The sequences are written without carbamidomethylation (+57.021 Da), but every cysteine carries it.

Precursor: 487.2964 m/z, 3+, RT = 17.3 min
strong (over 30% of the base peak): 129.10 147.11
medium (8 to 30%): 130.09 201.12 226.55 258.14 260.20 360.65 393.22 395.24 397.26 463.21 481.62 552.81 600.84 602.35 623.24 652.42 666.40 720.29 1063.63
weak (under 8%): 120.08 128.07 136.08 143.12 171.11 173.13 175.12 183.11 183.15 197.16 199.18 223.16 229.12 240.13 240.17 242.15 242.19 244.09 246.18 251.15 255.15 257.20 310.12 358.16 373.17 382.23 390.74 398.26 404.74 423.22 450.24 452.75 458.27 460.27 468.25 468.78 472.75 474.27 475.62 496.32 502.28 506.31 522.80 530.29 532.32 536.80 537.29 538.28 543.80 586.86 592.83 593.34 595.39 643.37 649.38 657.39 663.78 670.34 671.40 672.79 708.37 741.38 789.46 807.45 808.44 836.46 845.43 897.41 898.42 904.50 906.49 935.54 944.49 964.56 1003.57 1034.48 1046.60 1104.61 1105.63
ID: KKVTVDHGVVHIK
ID confidence: very high
Modifications: none; Chemical formula: C66H114N20O17; Monoisotopic mass: 1458.8671 Da; Mass error: +0.2 ppm; Matched intensity: 57%; Protein's organism: Fervidobacterium pennivorans
Fragment assignments:
147.11: y1
260.20: y2
397.26: y3
496.32: y4
595.39: y5
652.42: y6
789.46: y7
395.24: y7++
904.50: y8
452.75: y8++
1003.57: y9
502.28: y9++
1104.61: y10
552.81: y10++
602.35: y11++
666.40: y12++
257.20: b2
129.10: b2++
671.40: b6
404.74: b7++
964.56: b9
1063.63: b10
532.32: b10++
600.84: b11++
657.39: b12++
130.09: y1-NH3
242.19: y2-H2O
543.80: y10-H2O++
593.34: y11-H2O++
240.17: b2-NH3
474.27: b9-NH3++
1046.60: b10-NH3
481.62: prec-NH3+++
173.13: int VT-CO
183.11: int VT-H2O
201.12: int VT
223.16: int HI-CO
251.15: int HI
310.12: int DHG
393.22: int HGVV

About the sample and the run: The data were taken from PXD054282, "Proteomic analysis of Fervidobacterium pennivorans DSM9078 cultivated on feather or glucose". Organism(s): Fervidobacterium pennivorans DSM 9078. Conditions of this sample: strain: DSM 9078; genome: CP003260. The peptides result from digestion with trypsin. Acquisition was done on Orbitrap Exploris 480.